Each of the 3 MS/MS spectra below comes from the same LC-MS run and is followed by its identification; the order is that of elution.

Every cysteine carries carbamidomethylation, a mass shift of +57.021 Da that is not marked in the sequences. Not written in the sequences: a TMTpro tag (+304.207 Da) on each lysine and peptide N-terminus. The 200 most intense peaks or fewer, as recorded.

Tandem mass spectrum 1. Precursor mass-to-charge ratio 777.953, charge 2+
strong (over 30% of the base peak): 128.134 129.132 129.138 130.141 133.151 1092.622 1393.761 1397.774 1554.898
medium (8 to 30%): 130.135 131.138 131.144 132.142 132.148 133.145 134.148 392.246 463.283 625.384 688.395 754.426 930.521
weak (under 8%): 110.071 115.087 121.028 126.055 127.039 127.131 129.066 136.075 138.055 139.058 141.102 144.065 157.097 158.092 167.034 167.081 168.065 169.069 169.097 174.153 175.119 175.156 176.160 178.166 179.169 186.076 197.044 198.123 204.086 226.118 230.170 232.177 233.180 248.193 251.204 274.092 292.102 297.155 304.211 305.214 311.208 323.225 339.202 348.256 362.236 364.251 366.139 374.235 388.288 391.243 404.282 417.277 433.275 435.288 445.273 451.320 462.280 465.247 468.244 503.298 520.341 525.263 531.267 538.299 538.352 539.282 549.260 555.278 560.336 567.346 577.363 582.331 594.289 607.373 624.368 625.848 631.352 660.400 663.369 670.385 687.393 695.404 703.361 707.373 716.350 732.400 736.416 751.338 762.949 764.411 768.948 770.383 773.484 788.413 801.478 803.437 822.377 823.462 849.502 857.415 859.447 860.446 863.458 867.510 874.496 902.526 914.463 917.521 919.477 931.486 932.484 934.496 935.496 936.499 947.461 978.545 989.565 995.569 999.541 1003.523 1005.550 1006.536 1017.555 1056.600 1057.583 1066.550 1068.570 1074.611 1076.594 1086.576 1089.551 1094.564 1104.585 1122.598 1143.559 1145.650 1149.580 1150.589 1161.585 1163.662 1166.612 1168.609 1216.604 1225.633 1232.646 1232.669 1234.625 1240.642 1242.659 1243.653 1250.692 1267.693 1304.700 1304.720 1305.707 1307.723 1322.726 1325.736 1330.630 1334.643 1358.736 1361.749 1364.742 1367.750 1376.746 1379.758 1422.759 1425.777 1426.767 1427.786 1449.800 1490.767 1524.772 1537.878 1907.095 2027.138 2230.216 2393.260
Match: SAPQIESSK
Confidence: very strong, 99%
Competing matches: none
PTMs: only the fixed ones
Elemental formula: C55[13C]14H117N13[15N]4O22
From protein: WAS/WASL-interacting protein family member 3 (Wipf3, Q9Z0G8)
Neutral mass: 1553.891 Da
Fragment matches:
* 127.131 = reporter
* 128.134 = reporter
* 129.132 = reporter
* 129.138 = reporter
* 130.135 = reporter
* 130.141 = reporter
* 131.138 = reporter
* 131.144 = reporter
* 132.142 = reporter
* 132.148 = reporter
* 133.145 = reporter
* 133.151 = reporter
* 134.148 = reporter
* 297.155 = internal APQ
* 305.214 = tag ion
* 339.202 = internal PQI
* 364.251 = a1
* 392.246 = b1
* 435.288 = a2
* 445.273 = b2-H2O
* 451.320 = y1
* 463.283 = b2
* 468.244 = internal PQIE
* 520.341 = y2-H2O
* 538.299 = y7-NH3++
* 538.352 = y2
* 555.278 = internal PQIES
* 560.336 = b3
* 582.331 = y8++
* 607.373 = y3-H2O
* 625.384 = y3
* 660.400 = a4
* 670.385 = b4-H2O
* 688.395 = b4
* 736.416 = y4-H2O
* 754.426 = y4
* 768.948 = prec-H2O++
* 773.484 = a5
* 801.478 = b5
* 849.502 = y5-H2O
* 867.510 = y5
* 902.526 = a6
* 930.521 = b6
* 978.545 = y6-NH3
* 995.569 = y6
* 999.541 = b7-H2O
* 1017.555 = b7
* 1074.611 = y7-H2O
* 1076.594 = a8
* 1086.576 = b8-H2O
* 1092.622 = y7
* 1104.585 = b8
* 1145.650 = y8-H2O
* 1163.662 = y8
* 1554.898 = prec

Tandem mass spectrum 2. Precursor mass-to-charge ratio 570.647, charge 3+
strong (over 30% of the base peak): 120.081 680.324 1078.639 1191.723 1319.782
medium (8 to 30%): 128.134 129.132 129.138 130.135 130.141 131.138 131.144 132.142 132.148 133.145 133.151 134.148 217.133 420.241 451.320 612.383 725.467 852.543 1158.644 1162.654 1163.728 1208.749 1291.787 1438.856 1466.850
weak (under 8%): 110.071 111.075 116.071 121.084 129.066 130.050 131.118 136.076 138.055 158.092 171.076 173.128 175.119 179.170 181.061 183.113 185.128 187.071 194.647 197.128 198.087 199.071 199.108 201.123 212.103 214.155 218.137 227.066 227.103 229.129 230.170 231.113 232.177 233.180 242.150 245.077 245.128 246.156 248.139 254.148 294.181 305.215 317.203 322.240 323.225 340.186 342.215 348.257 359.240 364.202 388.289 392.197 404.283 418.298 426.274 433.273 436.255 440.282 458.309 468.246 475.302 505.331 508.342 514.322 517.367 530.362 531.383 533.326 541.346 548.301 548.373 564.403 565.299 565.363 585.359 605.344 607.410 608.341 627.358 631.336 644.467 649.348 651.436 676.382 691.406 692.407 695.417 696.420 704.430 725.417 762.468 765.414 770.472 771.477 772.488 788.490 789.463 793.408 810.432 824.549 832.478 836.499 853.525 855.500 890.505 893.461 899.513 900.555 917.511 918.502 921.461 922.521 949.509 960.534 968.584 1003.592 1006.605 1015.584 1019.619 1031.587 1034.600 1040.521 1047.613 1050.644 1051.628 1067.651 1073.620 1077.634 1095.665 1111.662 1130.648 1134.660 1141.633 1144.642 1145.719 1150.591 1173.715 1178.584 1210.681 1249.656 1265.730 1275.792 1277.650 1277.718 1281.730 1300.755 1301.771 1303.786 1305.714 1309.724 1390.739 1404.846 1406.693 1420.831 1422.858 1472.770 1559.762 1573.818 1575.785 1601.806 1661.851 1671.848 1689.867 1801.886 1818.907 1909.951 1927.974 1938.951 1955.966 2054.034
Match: MEDIQLAM(ox)VIAR
Confidence: strong, 90%
Competing matches: none
PTMs: oxidation on M8
Elemental formula: C67[13C]7H129N17[15N]2O22S2
From protein: Dmx-like 2 (Dmxl2, F1M3W5)
Neutral mass: 1708.919 Da
Fragment matches:
* 128.134 = reporter
* 129.132 = reporter
* 129.138 = reporter
* 130.135 = reporter
* 130.141 = reporter
* 131.138 = reporter
* 131.144 = reporter
* 132.142 = reporter
* 132.148 = reporter
* 133.145 = reporter
* 133.151 = reporter
* 134.148 = reporter
* 158.092 = y1-NH3
* 175.119 = y1
* 229.129 = y2-NH3
* 246.156 = y2
* 305.215 = tag ion
* 342.215 = y3-NH3
* 359.240 = y3
* 436.255 = b1
* 458.309 = y4
* 541.346 = y5-CH4SO
* 565.299 = b2
* 605.344 = y5
* 612.383 = y6-CH4SO
* 676.382 = y6
* 680.324 = b3
* 725.467 = y7-CH4SO
* 765.414 = a4
* 789.463 = y7
* 793.408 = b4
* 853.525 = y8-CH4SO
* 921.461 = b5
* 1210.681 = y11-CH4SO

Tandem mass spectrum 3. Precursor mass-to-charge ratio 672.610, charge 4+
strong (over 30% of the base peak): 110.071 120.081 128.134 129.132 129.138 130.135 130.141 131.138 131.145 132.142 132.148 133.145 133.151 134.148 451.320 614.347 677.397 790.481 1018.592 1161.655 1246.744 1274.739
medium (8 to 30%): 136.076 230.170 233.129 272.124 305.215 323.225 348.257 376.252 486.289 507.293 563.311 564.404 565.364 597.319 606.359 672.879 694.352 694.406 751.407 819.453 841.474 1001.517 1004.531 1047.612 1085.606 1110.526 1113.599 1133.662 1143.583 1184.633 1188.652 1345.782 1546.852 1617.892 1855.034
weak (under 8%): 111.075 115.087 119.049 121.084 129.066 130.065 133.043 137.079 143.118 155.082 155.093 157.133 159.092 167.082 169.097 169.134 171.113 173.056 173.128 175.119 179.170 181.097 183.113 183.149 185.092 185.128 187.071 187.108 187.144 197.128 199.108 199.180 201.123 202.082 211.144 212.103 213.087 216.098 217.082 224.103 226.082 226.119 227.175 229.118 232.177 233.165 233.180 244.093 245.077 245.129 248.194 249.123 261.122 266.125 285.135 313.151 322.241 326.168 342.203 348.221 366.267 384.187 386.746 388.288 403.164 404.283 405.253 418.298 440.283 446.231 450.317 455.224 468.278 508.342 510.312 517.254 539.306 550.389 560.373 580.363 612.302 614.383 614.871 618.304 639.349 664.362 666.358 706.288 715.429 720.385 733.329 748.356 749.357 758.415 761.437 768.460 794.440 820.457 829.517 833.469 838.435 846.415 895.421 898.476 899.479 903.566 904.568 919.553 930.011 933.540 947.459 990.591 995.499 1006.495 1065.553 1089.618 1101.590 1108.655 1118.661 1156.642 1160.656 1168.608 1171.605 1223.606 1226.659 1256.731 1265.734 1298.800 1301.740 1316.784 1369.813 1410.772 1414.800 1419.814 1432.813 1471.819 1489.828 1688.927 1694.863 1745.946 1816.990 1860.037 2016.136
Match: NSGMPSGAAAIAVLPVTLDTPMNR
Confidence: strong, 90%
Competing matches: none
PTMs: only the fixed ones
Elemental formula: C109[13C]7H196N30[15N]2O36S2
From protein: Dihydropteridine reductase (Qdpr, P11348)
Neutral mass: 2686.411 Da
Fragment matches:
* 128.134 = reporter
* 129.132 = reporter
* 129.138 = reporter
* 130.135 = reporter
* 130.141 = reporter
* 131.138 = reporter
* 131.145 = reporter
* 132.142 = reporter
* 132.148 = reporter
* 133.145 = reporter
* 133.151 = reporter
* 134.148 = reporter
* 175.119 = y1
* 305.215 = tag ion
* 517.254 = y4
* 563.311 = b3
* 618.304 = y5
* 666.358 = a4
* 694.352 = b4
* 733.329 = y6
* 841.474 = y16++
* 846.415 = y7
* 947.459 = y8
* 1006.495 = b8
* 1143.583 = y10
Probably mixed in: AMVALIDVFHQYSGR, charge 3, m/z 671.03; its peaks: b2 507.293, b3 606.359, b4 677.397, b5 790.481, b6 903.566, b7 1018.592

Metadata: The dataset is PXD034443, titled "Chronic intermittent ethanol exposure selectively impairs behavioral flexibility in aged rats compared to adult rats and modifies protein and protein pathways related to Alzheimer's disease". Sample species: Rattus norvegicus. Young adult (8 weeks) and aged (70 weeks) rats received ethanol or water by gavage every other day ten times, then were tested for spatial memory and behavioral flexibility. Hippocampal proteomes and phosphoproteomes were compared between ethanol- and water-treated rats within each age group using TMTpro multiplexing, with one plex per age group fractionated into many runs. The sample: material: hippocampus; time: aged (70 weeks old at start); tmt mix: ethanol gavage and water gavage rats; fraction: 1. Protein cleavage by trypsin. The mass spectrometer was Q Exactive HF.